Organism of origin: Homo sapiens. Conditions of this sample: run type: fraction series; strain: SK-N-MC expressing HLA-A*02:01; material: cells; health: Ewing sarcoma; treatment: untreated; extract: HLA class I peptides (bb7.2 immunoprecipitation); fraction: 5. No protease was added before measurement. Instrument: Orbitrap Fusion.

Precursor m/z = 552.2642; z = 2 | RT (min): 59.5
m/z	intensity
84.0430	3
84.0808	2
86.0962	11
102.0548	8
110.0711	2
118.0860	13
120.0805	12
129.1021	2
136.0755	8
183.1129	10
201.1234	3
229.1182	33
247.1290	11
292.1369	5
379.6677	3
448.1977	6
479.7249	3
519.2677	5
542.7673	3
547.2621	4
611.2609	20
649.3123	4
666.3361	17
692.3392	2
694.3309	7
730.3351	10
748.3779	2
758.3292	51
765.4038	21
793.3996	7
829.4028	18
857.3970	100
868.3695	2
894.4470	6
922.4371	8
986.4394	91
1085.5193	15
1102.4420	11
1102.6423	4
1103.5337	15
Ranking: {"RSM[+15.9949]GYFVEV": "99%"}
PTMs: oxidation on M3; Formula: C49H74N12O15S; Calculated mass: 1102.5117 Da; Matched intensity: 74%; Backbone bonds with an ion: 5 of 8; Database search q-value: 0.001; Source protein: Membrane-bound transcription factor site-1 protease (MBTPS1, Q14703); Position in protein: 669-677; Taxon: Homo sapiens; Neutral mass: 1102.514 Da; Stretches of unproven order: R1-G4
What each peak is: 857.3970: b7, 986.4394: b8, 758.3292: b6, 229.1182: y2-H2O, 611.2609: b5, 829.4028: a7, 118.0860: y1, 120.0805: imm. F, 247.1290: y2, 730.3351: a6, 102.0548: imm. E, 136.0755: imm. Y, 922.4371: b8-CH4SO, 793.3996: b7-CH4SO, 694.3309: b6-CH4SO, 448.1977: b4, 547.2621: b5-CH4SO, 379.6677: b6^2, 84.0430: imm. E-H2O